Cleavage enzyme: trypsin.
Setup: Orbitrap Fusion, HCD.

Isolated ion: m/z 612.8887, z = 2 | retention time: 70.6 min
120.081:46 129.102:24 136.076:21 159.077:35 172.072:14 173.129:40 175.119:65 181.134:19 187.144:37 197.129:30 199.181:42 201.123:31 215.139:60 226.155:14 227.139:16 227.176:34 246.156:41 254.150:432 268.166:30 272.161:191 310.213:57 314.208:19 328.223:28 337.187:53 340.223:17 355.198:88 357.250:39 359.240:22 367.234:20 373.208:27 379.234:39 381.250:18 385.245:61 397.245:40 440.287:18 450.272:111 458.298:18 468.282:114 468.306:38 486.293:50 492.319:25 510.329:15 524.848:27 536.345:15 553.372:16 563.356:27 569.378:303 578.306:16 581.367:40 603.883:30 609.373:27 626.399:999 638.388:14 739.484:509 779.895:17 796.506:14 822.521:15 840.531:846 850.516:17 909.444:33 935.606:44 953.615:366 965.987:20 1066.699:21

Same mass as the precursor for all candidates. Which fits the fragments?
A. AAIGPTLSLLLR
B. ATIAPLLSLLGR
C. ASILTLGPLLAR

Choice C (ASILTLGPLLAR). Matched b and y ions: 1 for A, 1 for B and 13 for C.

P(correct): 99%
Fragment matches: 175.119 = y1+ +R, 246.156 = y2+ +A, 359.240 = y3+ +L, 569.378 = y5+ +PL, 626.399 = y6+ +G, 739.484 = y7+ +L, 840.531 = y8+ +T, 953.615 = y9+ +L, 1066.699 = y10+ +I, 159.077 = b2+ +AS, 272.161 = b3+ +I, 385.245 = b4+ +L, 486.293 = b5+ +T, 609.373 = y6-NH3+, 822.521 = y8-H2O+, 935.606 = y9-H2O+, 468.306 = y9-H2O++, 524.848 = y10-H2O++, 254.150 = b3-H2O+, 367.234 = b4-H2O+, 468.282 = b5-H2O+, 581.367 = b6-H2O+, 638.388 = b7-H2O+, 357.250 = a4+, 458.298 = a5+, 603.883 = p-H2O++, 173.129 = SI-CO internal, 187.144 = LT-CO internal, 197.129 = LT-H2O internal, 199.181 = IL-CO internal, 201.123 = SI internal, 215.139 = LT internal, 227.176 = IL internal, 268.166 = LGP internal, 310.213 = ILT-H2O internal, 314.208 = SIL internal, 328.223 = ILT internal, 381.250 = LGPL internal